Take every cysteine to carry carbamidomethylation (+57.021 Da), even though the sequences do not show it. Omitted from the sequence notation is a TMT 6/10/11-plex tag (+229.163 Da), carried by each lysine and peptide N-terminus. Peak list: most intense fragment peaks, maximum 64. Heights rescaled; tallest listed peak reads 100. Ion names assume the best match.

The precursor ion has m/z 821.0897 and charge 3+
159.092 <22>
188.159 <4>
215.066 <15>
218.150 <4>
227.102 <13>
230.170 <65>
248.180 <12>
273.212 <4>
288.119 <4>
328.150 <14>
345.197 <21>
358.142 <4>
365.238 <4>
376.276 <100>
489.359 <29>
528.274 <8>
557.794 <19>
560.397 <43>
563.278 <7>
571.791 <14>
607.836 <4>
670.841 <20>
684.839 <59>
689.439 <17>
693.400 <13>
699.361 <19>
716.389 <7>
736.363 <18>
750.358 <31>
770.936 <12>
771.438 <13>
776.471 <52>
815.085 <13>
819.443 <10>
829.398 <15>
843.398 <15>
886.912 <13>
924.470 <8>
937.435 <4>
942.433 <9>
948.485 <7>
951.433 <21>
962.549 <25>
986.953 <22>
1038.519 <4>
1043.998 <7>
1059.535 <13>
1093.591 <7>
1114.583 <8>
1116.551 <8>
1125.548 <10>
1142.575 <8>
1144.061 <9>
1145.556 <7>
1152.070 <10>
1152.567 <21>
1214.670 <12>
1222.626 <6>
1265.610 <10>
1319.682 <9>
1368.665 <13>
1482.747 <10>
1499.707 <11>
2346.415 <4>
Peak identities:
- 376.276: y1
- 230.170: cleaved tag
- 684.839: b11^2
- 776.471: y5
- 560.397: y3
- 750.358: b12^2
- 489.359: y2
- 962.549: y6
- 159.092: imm(W)
- 986.953: b16^2
- 951.433: b15^2
- 345.197: b1
- 699.361: b4-NH3
- 689.439: y4
- 843.398: b13^2
- 571.791: b9^2
- 815.085: precursor-H2O^3
- 886.912: b14^2
- 227.102: PE internal
- 1368.665: b11
- 1499.707: b12
- 1125.548: b9-NH3
- 1319.682: y9
- 942.433: b15-H2O^2
- 924.470: b7-NH3
- 528.274: b8^2
- 1114.583: a9
- 1142.575: b9
- 1093.591: y7
- 716.389: b4
- 563.278: b9-NH3^2
- 1222.626: y8
- 288.119: SEA internal
- 358.142: PEM internal
- 1038.519: b8-NH3
Proposed peptides: {"DNTRPGANSPEMWSEAIK": 0.99}
Modifications: only the fixed ones | Molecular formula: C100[13C]8H171N27[15N]2O34S | Mass error: -0.0 ppm | Bond coverage: 12 of 17 | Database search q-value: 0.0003 | From protein: ATP-dependent RNA helicase DDX1 (DDX1, Q92499) | Residues: 473-490 | Taxon: Homo sapiens | Precursor neutral mass: 2460.247 Da

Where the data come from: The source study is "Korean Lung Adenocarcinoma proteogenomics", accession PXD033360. The material is from Homo sapiens. Proteins were proteolysed with trypsin. Tandem mass spectra were obtained on Q Exactive by means of HCD fragmentation.